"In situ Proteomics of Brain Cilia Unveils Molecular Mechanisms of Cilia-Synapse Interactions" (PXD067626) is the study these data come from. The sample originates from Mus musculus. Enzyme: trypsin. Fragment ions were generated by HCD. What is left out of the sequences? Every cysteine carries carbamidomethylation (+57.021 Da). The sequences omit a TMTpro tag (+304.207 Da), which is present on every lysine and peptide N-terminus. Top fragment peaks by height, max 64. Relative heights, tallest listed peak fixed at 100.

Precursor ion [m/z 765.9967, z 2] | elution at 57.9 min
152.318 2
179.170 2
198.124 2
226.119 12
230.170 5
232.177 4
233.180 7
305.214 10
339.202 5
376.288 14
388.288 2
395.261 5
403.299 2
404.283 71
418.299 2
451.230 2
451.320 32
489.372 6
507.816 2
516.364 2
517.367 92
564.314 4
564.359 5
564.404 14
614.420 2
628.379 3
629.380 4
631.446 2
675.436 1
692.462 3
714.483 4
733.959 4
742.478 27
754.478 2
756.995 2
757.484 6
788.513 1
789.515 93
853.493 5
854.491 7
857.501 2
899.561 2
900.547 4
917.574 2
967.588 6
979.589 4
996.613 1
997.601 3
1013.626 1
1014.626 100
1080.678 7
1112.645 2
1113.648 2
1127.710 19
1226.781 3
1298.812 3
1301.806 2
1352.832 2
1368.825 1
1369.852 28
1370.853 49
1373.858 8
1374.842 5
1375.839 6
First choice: VIPQPQIK
Chance of being right: 99%
Not ruled out: n/a
Mods: only the fixed ones; Chemical formula: C59[13C]14H125N13[15N]4O17; Calculated mass: 1529.9790 Da; Bond coverage: 7 of 7; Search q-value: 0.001; Organism: Mus musculus; Precursor neutral mass: 1529.979 Da; Residues the ladder does not order: none
Explained peaks:
198.124  internal PQ-CO
226.119  internal PQ
305.214  tag ion
339.202  internal IPQ
376.288  a_1
395.261  y_4++
404.283  b_1
451.230  internal PQPQ
451.320  y_1
489.372  a_2
507.816  y_6++
517.367  b_2
564.314  internal PQPQI
564.359  y_7++
564.404  y_2
614.420  b_3
675.436  y_3-NH3
692.462  y_3
714.483  a_4
742.478  b_4
756.995  parent-H2O++
757.484  parent-NH3++
789.515  y_4
900.547  y_5-NH3
917.574  y_5
967.588  b_6
997.601  y_6-NH3
1014.626  y_6
1080.678  b_7
1127.710  y_7